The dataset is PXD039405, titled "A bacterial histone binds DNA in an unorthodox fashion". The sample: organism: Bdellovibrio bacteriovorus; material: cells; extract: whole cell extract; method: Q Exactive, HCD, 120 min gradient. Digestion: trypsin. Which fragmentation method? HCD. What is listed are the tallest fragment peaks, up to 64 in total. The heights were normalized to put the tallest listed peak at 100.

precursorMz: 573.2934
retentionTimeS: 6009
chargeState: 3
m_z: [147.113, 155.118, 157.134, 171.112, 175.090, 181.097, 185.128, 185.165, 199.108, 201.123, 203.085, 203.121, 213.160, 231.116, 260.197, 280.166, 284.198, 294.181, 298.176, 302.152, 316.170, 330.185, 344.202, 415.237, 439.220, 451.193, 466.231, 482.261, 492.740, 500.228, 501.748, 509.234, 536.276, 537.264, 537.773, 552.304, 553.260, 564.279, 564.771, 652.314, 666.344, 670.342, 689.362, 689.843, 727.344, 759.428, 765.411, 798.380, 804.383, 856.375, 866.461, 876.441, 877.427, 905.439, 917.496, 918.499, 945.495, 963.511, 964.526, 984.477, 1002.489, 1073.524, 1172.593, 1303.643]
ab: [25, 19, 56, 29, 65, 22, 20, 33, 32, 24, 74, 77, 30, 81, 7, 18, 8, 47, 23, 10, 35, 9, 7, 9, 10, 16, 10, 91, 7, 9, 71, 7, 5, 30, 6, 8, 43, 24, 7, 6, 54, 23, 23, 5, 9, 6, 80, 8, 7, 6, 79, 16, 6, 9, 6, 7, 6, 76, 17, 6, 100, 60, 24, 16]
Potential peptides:
- MAIVMVAPTDHLYEK [0.99]
Monoisotopic mass: 1716.8579 Da | Precursor error: +0.3 ppm | Organism: Bdellovibrio bacteriovorus
Annotated peaks:
1002.49,y8
203.09,b2
501.75,y8(2+)
175.09,a2
1073.52,y9
316.17,b3
537.26,y9(2+)
147.11,y1
1172.59,y10
564.28,internal-PTDHL
689.36,y5
451.19,internal-PTDH
1303.64,y11
302.15,internal-MVA
439.22,y3
415.24,b4
905.44,y7
727.34,internal-PTDHLY
330.19,internal-VMV
552.30,y4
284.20,internal-AIV
492.74,y8-H2O(2+)
344.20,internal-IVM
804.38,y6
652.31,y11(2+)
984.48,y8-H2O